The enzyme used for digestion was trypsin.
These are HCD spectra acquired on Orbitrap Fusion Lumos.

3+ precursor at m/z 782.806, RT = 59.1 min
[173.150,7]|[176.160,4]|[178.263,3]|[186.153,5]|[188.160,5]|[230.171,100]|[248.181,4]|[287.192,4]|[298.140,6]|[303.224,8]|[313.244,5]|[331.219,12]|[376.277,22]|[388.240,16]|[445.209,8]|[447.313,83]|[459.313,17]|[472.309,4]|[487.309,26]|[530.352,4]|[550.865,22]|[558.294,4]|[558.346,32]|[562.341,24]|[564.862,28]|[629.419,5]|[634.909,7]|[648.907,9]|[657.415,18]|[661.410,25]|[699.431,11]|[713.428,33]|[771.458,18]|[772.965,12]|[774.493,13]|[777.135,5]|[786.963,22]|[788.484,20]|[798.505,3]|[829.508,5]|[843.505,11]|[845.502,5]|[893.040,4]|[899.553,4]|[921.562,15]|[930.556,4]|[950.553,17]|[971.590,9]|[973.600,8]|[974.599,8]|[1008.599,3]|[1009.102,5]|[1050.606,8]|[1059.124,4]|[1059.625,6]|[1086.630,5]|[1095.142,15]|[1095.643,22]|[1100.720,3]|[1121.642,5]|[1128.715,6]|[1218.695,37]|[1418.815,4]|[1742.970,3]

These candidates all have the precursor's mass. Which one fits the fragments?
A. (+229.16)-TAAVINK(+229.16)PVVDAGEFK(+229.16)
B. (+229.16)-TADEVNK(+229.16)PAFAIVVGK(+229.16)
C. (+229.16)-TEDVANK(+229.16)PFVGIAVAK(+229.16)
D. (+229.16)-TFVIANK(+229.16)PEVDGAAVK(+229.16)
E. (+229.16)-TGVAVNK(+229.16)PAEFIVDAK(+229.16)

Answer: E, (+229.16)-TGVAVNK(+229.16)PAEFIVDAK(+229.16). Match counts for b and y ions: 3 for A, 3 for B, 5 for C, 3 for D and 27 for E.

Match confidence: firm
Explained peaks:
tag ion 230.171
y2 447.313
y9 1218.695
b10^2+ 713.428
b4 558.346
b7^2+ 564.862
b3 487.309
y4 661.410
y3 562.341
y1 376.277
b11^2+ 786.963
y10^2+ 788.484
b6 771.458
b5 657.415
b14^2+ 950.553
a3 459.313
b2 388.240
y6 921.562
y5 774.493
b1 331.219
b12^2+ 843.505
b9^2+ 648.907
a1 303.224
y7 1050.606
int(PAEF) 445.209
b7 1128.715
int(PAE) 298.140
y8 1121.642
y11^2+ 845.502
precursor-NH3^3+ 777.135
y15^2+ isotope 1009.102
a5 629.419
int(NK(+229.16)) 472.309
y13^2+ 930.556
b13^2+ 893.040
a4 530.352
int(PAEFI) 558.294
y15^2+ 1008.599
a7 1100.720